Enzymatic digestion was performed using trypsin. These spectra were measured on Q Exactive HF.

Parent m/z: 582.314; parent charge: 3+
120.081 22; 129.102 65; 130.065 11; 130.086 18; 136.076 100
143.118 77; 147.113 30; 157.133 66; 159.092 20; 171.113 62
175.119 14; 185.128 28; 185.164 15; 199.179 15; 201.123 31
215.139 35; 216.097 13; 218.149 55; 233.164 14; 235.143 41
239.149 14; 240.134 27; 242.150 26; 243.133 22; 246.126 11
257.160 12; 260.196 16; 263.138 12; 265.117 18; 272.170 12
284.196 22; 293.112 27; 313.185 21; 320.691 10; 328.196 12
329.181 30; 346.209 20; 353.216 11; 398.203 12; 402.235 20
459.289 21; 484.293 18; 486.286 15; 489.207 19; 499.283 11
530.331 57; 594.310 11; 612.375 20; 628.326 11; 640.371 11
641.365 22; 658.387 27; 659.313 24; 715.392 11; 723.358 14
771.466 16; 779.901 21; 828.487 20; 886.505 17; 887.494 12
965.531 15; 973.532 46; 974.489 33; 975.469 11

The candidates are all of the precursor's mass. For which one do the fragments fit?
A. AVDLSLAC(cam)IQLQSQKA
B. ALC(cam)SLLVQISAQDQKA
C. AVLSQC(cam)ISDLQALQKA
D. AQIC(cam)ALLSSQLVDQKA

(C)

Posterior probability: 99%
Fragment ions:
* 143.118 = a2
* 171.113 = b2
* 201.123 = y2-NH3
* 218.149 = y2
* 257.160 = y5-NH3(2+)
* 284.196 = b3
* 313.185 = int. LQA
* 328.196 = y3-H2O
* 329.181 = y3-NH3
* 346.209 = y3
* 353.216 = b4-H2O
* 459.289 = y4
* 499.283 = b5
* 530.331 = y5
* 641.365 = y6-NH3
* 658.387 = y6
* 659.313 = b6
* 771.466 = y7
* 886.505 = y8
* 973.532 = y9